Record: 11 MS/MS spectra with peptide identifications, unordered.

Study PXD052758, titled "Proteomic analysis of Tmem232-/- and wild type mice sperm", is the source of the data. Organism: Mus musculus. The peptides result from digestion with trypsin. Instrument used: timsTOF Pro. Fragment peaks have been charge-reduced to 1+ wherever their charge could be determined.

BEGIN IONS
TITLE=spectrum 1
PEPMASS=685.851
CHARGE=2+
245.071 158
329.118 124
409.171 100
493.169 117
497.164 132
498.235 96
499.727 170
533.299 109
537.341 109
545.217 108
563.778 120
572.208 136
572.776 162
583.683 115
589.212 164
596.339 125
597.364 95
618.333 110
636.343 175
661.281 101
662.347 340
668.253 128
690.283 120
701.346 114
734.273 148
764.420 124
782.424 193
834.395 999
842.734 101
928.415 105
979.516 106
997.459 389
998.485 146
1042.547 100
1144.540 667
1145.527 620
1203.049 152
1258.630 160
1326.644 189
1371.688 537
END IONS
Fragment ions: 533.299 -> y4 | 662.347 -> y5 | 834.395 -> y7 | 997.459 -> y8 | 1144.540 -> y9 | 572.776 -> y9^2
Candidates:
1. IIFYGDETWVK - firm
PTMs: none; Formula: C67H95N13O18; Intensity explained: 33%; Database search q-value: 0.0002; Order taken from the database: G5-D6, T8-K11

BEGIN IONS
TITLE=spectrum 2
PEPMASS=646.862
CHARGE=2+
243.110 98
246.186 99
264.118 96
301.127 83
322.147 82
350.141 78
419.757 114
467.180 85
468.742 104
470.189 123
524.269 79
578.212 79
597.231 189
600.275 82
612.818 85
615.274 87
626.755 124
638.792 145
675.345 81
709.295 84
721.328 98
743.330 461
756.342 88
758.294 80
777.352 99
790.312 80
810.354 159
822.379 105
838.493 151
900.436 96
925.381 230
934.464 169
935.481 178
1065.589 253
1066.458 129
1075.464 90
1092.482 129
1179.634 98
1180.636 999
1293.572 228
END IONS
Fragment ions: 246.186 -> y2 | 419.757 -> y7^2 | 1179.634 -> y10 | 934.464 -> b8 | 524.269 -> b9^2
Candidates:
1. IPEDQHTLLVK - good
PTMs: none; Formula: C58H97N15O18; Intensity explained: 9%; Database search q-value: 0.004; Order taken from the database: P2-D4, Q5-L8, V10-K11

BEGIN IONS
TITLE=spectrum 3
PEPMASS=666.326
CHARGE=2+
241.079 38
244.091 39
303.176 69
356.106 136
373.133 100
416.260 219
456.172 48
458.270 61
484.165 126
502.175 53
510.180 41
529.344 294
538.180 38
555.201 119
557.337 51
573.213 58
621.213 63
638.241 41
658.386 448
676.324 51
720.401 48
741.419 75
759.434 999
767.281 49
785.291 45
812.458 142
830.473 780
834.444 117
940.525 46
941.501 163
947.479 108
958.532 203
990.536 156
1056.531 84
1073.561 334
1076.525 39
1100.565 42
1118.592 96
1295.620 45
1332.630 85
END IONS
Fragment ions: 303.176 -> y2 | 416.260 -> y3 | 529.344 -> y4 | 658.386 -> y5 | 759.434 -> y6 | 830.473 -> y7 | 958.532 -> y8 | 1073.561 -> y9 | 502.175 -> b4 | 573.213 -> b5 | 741.419 -> y6-18 | 812.458 -> y7-18 | 940.525 -> y8-18 | 941.501 -> y8-17 | 1056.531 -> y9-17 | 241.079 -> b2-18 | 356.106 -> b3-18 | 484.165 -> b4-18 | 555.201 -> b5-18 | 785.291 -> b7-18 | 244.091 -> DQ internal | 373.133 -> EDQ internal
Candidates:
1. EEDQATEILQR - firm
PTMs: none; Formula: C54H90N16O23; Intensity explained: 79%; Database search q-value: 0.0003; Order taken from the database: Q10-R11

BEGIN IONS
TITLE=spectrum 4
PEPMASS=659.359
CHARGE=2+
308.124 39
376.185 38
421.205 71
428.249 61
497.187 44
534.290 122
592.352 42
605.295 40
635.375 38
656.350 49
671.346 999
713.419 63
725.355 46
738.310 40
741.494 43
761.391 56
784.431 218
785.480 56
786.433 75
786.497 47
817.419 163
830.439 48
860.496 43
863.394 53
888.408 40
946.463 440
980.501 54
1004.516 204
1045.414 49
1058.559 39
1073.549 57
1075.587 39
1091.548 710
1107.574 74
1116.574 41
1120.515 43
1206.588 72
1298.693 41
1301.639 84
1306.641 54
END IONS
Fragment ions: 671.346 -> y6 | 784.431 -> y7 | 1004.516 -> y9 | 1091.548 -> y10 | 534.290 -> b5 | 308.124 -> SGY internal | 421.205 -> LSGY internal
Candidates:
1. LLSGYLPANVDR - good
PTMs: none; Formula: C59H96N16O18; Intensity explained: 52%; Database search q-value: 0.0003; Order taken from the database: G4-Y5, P7-R12

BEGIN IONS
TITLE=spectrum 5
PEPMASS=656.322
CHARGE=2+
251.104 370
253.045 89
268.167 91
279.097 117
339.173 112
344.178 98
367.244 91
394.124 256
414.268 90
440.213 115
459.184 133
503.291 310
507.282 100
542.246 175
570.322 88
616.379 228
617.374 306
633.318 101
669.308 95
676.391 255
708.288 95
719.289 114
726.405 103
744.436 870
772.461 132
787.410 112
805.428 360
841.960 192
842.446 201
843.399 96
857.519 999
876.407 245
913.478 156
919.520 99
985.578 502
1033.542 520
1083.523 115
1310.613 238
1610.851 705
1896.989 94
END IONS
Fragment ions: 676.391 -> y6 | 805.428 -> y7 | 1033.542 -> y9 | 279.097 -> b2 | 394.124 -> b3 | 787.410 -> y7-18 | 251.104 -> a2 | 344.178 -> LET internal
Candidates:
1. DYDIESLETVK - good
PTMs: none; Formula: C57H90N12O23; Intensity explained: 23%; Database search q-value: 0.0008; Order taken from the database: D1-Y2, S6-K11

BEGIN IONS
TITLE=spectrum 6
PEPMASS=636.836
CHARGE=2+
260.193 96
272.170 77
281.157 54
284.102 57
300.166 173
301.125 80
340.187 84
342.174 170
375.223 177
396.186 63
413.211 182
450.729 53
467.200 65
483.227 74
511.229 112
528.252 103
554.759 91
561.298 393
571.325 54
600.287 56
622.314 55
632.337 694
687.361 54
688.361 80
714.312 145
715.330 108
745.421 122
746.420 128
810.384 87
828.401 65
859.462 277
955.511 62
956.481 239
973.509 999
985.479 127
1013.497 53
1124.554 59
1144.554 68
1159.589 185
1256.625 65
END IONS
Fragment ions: 260.193 -> y2 | 375.223 -> y3 | 561.298 -> y4 | 632.337 -> y5 | 745.421 -> y6 | 859.462 -> y7 | 973.509 -> y8 | 1159.589 -> y9 | 300.166 -> b2 | 528.252 -> b4 | 1013.497 -> b8 | 955.511 -> y8-18 | 956.481 -> y8-17 | 511.229 -> b4-17 | 985.479 -> a8 | 342.174 -> NNL internal | 413.211 -> NNLA internal
Candidates:
1. LWNNLAWDLK - firm
PTMs: none; Formula: C61H89N15O15; Intensity explained: 71%; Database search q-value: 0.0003; Order taken from the database: L9-K10

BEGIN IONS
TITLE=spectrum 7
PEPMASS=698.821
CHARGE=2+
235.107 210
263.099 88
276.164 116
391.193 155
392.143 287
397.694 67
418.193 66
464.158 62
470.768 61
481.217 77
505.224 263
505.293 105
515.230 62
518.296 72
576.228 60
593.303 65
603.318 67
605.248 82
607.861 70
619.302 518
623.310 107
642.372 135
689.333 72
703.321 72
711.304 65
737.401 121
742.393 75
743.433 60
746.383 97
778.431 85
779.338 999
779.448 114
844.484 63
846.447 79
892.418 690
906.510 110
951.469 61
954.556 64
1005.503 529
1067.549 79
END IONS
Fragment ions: 276.164 -> y2 | 391.193 -> y3 | 619.302 -> y5 | 779.338 -> y6 | 892.418 -> y7 | 1005.503 -> y8 | 263.099 -> b2 | 392.143 -> b3 | 505.224 -> b4 | 235.107 -> a2
Candidates:
1. DFELLC[Carbamidomethyl]LDDTR - firm
PTMs: carbamidomethylation on C6; Formula: C59H93N15O22S; Intensity explained: 62%; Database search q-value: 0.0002; Order taken from the database: D1-F2, L7-D8, T10-R11

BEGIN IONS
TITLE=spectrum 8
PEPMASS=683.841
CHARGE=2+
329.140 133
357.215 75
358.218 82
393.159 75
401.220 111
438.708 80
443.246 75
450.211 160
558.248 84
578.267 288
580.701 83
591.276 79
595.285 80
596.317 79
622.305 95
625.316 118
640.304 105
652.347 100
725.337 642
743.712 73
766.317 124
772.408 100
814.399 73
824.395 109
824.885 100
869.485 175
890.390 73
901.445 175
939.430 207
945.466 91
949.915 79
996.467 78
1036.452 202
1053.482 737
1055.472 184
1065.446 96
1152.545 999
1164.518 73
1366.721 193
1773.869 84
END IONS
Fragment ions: 450.211 -> y4 | 578.267 -> y5 | 725.337 -> y6 | 824.395 -> y7 | 939.430 -> y8 | 1053.482 -> y9 | 1152.545 -> y10 | 1036.452 -> y9-17 | 625.316 -> b6-17
Candidates:
1. TIVNDVFQGSMR - firm
PTMs: none; Formula: C58H95N17O19S; Intensity explained: 53%; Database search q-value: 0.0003; Order taken from the database: T1-I2, G9-R12

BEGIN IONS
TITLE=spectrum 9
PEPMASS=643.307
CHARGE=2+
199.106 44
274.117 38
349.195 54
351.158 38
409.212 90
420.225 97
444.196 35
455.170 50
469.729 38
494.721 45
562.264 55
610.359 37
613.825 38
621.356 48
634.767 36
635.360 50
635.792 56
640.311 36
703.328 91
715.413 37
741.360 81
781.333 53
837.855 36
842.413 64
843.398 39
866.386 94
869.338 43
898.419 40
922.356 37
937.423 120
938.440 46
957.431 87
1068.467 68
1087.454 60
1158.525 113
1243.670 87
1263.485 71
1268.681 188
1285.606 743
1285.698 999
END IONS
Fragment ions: 349.195 -> y3 | 420.225 -> y4 | 640.311 -> y6 | 741.360 -> y7 | 842.413 -> y8 | 957.431 -> y9 | 703.328 -> b7 | 866.386 -> b8 | 937.423 -> b9 | 1068.467 -> b10 | 1285.606 -> precursor
Candidates:
1. KAEDTTGYAMAK - firm
PTMs: none; Formula: C54H88N14O20S; Intensity explained: 38%; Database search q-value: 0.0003; Order taken from the database: K1-E3, A11-K12

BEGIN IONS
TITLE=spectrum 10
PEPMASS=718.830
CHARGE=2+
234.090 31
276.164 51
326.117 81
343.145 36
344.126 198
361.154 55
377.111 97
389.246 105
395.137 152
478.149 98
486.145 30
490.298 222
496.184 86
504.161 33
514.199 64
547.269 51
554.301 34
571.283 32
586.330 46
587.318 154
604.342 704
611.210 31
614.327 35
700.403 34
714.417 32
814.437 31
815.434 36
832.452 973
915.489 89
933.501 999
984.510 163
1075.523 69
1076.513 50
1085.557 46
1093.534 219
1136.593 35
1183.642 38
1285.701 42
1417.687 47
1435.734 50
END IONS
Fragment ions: 276.164 -> y2 | 389.246 -> y3 | 490.298 -> y4 | 604.342 -> y5 | 832.452 -> y7 | 933.501 -> y8 | 1093.534 -> y9 | 547.269 -> y9^2 | 344.126 -> b3 | 504.161 -> b4 | 586.330 -> y5-18 | 587.318 -> y5-17 | 700.403 -> y6-17 | 814.437 -> y7-18 | 815.434 -> y7-17 | 915.489 -> y8-18 | 1075.523 -> y9-18 | 1076.513 -> y9-17 | 326.117 -> b3-18 | 486.145 -> b4-18 | 377.111 -> C[Carbamidomethyl]TD internal
Candidates:
1. [Gln->pyro-Glu]-QMTC[Carbamidomethyl]TDINTLTR - firm
PTMs: cyclisation to pyroglutamate on the N-terminus and carbamidomethylation on C4; Formula: C57H97N17O22S2; Intensity explained: 79%; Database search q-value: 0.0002; Order taken from the database: Q1-T3, D6-I7, T11-R12

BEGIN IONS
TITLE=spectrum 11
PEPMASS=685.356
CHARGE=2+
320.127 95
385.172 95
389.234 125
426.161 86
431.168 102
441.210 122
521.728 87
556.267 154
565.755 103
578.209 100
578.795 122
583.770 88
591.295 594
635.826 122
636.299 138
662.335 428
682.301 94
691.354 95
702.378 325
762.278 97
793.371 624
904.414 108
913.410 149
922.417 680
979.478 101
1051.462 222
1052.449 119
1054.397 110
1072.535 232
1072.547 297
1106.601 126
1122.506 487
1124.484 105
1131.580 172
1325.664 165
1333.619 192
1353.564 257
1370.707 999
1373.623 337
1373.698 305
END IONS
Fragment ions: 691.354 -> y5 | 1072.535 -> y8 | 635.826 -> y10^2 | 979.478 -> b8 | 578.795 -> y9-17^2
Candidates:
1. VPTPHFHYIMK - good
PTMs: none; Formula: C66H96N16O14S; Intensity explained: 8%; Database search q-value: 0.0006; Order taken from the database: P2-T3, P4-F6, H7-Y8, I9-K11